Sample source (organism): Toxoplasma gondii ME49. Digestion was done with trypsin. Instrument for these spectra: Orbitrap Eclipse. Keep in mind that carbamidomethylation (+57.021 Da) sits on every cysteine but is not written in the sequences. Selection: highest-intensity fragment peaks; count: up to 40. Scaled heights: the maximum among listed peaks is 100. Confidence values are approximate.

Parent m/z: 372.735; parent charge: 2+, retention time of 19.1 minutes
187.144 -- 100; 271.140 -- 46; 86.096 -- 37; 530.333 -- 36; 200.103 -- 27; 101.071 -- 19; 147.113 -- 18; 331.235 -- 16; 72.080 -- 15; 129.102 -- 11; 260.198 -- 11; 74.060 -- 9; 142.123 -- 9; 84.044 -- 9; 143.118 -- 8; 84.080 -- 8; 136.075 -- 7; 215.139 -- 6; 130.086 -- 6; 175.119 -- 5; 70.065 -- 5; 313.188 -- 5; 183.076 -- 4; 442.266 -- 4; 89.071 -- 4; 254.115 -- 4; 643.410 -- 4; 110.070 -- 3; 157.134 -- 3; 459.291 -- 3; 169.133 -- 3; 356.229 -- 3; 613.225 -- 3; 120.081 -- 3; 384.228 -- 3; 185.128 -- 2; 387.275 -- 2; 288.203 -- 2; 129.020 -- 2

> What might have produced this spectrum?
TIAQALK, near certain

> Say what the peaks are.
a1 at 74.060; imm(Q-NH3) at 84.044; imm(K-NH3) at 84.080; imm(L/I) at 86.096; imm(Q) at 101.071; y1-H2O at 129.102; y1-NH3 at 130.086; y1 at 147.113; IA-CO internal at 157.134; IA internal at 185.128; a2 at 187.144; AQ internal at 200.103; b2 at 215.139; y2 at 260.198; AQA internal at 271.140; IAQ internal at 313.188; y3 at 331.235; IAQA internal at 384.228; y4-NH3 at 442.266; y4 at 459.291; y5 at 530.333; y6 at 643.410

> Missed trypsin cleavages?
There are none.

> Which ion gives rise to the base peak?
The annotation at m/z 187.144 is a2, which stands for the first 2 residues (TI), charge 1+, minus CO.

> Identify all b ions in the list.
b2.